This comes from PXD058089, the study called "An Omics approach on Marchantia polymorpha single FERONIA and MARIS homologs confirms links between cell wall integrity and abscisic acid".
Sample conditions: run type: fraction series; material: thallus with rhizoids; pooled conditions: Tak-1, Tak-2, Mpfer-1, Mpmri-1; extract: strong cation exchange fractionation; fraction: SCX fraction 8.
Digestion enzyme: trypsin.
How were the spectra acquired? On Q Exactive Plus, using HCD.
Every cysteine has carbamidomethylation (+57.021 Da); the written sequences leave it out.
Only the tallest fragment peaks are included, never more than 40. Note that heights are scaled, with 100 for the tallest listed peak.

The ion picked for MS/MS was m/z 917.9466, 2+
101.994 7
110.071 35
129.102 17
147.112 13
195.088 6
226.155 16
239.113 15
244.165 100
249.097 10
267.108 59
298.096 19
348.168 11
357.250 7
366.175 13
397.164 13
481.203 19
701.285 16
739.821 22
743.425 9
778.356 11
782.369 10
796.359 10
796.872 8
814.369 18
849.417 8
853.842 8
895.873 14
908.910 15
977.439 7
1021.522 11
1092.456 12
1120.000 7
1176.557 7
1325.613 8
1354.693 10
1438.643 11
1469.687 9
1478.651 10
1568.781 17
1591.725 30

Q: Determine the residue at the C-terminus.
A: Lysine, symbol K.

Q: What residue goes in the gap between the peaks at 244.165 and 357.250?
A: The difference is 113.085, which corresponds to leucine or isoleucine (L/I), residue mass 113.084.

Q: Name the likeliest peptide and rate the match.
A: HEVDGYIYDKEEIPK
Confidence: 0.99

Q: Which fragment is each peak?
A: 110.071 = H immonium, 129.102 = y1-H2O+, 147.112 = y1+, 226.155 = y2-H2O+, 239.113 = a2+, 244.165 = y2+, 249.097 = b2-H2O+, 267.108 = b2+, 348.168 = b3-H2O+, 357.250 = y3+, 366.175 = b3+, 481.203 = b4+, 701.285 = b6+, 739.821 = b12++, 743.425 = y6+, 796.359 = b13++, 814.369 = b7+, 849.417 = y14++, 977.439 = b8+, 1021.522 = y8+, 1092.456 = b9+, 1354.693 = y11+, 1469.687 = y12+, 1478.651 = b12+, 1568.781 = y13+, 1591.725 = b13+